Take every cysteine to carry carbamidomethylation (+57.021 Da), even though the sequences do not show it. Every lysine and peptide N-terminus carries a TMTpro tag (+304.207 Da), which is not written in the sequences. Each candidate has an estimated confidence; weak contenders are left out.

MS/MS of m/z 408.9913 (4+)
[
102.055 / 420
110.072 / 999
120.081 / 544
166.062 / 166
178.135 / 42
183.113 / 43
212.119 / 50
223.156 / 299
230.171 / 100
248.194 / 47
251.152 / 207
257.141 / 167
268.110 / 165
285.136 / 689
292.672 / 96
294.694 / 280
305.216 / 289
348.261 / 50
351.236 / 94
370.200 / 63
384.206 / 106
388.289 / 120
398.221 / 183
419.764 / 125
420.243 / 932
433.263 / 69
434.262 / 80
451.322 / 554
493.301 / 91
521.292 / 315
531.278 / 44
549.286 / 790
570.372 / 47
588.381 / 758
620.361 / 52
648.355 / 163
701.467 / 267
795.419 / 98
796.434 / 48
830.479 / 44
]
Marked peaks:
451.322	y1
588.381	y2
294.694	y2 2+
701.467	y3
351.236	y3 2+
419.764	y4 2+
493.301	y5 2+
420.243	b1
549.286	b2
648.355	b3
795.419	b4
570.372	y2-H2O
531.278	b2-H2O
521.292	a2
620.361	a3
223.156	HI-CO internal
251.152	HI internal
257.141	FH-CO internal
285.136	FH internal
384.206	VFH internal
398.221	FHI internal
102.055	immonium E
110.072	immonium H
120.081	immonium F
305.216	cleaved tag
Sequence: DEVFHIHK
Est. probability: 0.99
Also possible: none close
Mods: only the fixed ones | Calculated monoisotopic mass: 1631.9281 Da | Precursor error: +4.9 ppm | Neutral mass: 1631.936 Da | Residues the ladder does not order: none

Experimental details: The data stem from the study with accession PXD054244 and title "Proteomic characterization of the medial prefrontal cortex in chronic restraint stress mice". Material from Mus musculus was analysed. Recorded for this sample: material: medial prefrontal cortex. Digestion protease: trypsin. The peptides were measured on Orbitrap Fusion Lumos.